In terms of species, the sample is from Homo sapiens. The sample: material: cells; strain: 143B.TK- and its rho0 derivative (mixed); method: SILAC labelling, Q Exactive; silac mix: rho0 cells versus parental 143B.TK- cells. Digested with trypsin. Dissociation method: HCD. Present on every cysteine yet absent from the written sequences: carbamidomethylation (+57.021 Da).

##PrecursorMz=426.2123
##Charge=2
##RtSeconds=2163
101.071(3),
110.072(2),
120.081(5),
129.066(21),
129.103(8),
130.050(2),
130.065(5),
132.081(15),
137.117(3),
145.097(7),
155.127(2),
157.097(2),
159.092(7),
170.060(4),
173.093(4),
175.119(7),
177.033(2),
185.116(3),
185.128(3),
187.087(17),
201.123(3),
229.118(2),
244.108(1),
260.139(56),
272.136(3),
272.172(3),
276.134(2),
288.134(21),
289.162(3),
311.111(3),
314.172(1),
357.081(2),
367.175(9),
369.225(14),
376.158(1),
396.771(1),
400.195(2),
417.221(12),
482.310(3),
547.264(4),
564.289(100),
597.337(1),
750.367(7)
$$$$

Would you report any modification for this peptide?
No.

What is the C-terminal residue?
Arginine, written R.

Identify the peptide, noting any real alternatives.
TWFQNR (prob. 0.99)

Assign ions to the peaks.
immonium Q (101.071); immonium F (120.081); immonium W (159.092); y1 (175.119); a2 (260.139); y2-17 (272.136); int FQ (276.134); b2 (288.134); y2 (289.162); y5-17^2 (367.175); y3-17 (400.195); y3 (417.221); y4-17 (547.264); y4 (564.289); y5 (750.367)